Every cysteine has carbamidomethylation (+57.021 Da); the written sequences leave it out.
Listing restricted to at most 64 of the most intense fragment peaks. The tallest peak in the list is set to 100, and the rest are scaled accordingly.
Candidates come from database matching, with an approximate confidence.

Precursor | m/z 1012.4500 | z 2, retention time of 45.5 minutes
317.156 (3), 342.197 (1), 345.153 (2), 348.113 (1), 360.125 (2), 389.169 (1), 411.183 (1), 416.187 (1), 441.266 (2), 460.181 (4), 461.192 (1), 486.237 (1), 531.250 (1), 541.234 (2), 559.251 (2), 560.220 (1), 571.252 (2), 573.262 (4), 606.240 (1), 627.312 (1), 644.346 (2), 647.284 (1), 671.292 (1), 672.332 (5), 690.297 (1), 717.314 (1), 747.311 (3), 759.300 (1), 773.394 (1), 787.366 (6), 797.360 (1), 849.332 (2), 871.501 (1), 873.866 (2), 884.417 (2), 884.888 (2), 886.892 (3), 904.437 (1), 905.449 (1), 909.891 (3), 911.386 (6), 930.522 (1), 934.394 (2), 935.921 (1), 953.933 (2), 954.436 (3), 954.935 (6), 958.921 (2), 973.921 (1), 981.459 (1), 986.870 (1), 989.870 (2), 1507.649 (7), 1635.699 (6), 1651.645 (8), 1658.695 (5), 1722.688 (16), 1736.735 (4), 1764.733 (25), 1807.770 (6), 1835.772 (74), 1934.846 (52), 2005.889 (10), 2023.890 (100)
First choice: IACDLVDEGM(+15.99)RTEEEAVA
Est. probability: 0.99
Modified residues: oxidation on M10; Formula: C81H134N22O34S2; Theoretical neutral mass: 2022.8874 Da; Intensity explained: 73%; Cleavages seen: 11 of 17; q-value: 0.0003; Peptide ends: one end was not made by the enzyme; Order not fixed by the main ion series: I1-C3, E8-M10, R11-T12
Assigned peaks: 345.153 b3 | 460.181 b4 | 573.262 b5 | 647.284 y6 | 672.332 b6 | 717.314 y13-H2O++ | 787.366 b7 | 873.866 b15-H2O++ | 904.437 y8 | 909.891 b16-NH3++ | 911.386 y16-H2O++ | 958.921 b17-H2O++ | 1635.699 b14 | 1736.735 a15 | 1764.733 b15 | 1807.770 a16 | 1835.772 b16 | 1934.846 b17 | 2023.890 precursor

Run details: Peptides were generated by digestion with trypsin.